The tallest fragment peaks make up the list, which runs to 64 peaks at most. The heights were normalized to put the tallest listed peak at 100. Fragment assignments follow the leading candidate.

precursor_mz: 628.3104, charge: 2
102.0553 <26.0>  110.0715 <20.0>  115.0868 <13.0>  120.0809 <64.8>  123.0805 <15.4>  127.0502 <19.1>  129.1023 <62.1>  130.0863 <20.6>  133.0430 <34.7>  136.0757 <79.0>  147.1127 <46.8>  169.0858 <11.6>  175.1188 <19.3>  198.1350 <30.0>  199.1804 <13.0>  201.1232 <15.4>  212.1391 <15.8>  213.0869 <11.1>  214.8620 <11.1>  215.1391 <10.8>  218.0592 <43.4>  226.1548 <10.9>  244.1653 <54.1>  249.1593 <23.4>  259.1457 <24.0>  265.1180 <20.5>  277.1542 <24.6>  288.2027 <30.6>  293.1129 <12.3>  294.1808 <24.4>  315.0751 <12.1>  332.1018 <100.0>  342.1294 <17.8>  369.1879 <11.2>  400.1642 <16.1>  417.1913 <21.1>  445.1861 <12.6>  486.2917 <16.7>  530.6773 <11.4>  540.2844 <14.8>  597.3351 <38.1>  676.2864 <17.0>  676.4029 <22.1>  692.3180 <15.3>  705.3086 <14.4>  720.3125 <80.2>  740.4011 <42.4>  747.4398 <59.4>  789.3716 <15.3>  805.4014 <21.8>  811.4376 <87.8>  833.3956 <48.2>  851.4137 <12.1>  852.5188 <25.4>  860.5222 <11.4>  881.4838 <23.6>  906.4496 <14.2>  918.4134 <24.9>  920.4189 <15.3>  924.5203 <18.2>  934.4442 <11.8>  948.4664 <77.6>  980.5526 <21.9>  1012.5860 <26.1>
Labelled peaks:
b3: 332.1018
y7: 811.4376
immonium F: 120.0809
y1-18: 129.1023
y7-64: 747.4398
y1: 147.1127
b2: 218.0592
y6: 740.4011
a1: 133.0430
y2-17: 277.1542
y2: 294.1808
y6-64: 676.4029
a4: 417.1913
y1-17: 130.0863
y8: 924.5203
y4: 540.2844
b4: 445.1861
b3-17: 315.0751
y8-64: 860.5222
Shortlist:
1. C[Carbamidomethyl]GNIASIM[Oxidation]VFK | confident, 99%
Molecular formula: C54H90N14O16S2 | Mass error: -3.0 ppm | Backbone bonds with an ion: 7 of 10 | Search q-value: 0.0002 | Protein match: Serine/threonine-protein phosphatase 6 catalytic subunit (PPP6C, O00743) | Neutral mass: 1254.606 Da

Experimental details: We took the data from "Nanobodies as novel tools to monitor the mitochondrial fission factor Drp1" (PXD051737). The analysed material came from Homo sapiens. Sample details: strain: U2OS; material: cell lysate pull-down (bound fraction); extract: nanotrap immunoprecipitation. The enzyme used for digestion was trypsin. Spectra from Q Exactive HF. Peaks come from MaxQuant's processed lists, in which most multiply charged fragments are given as 1+.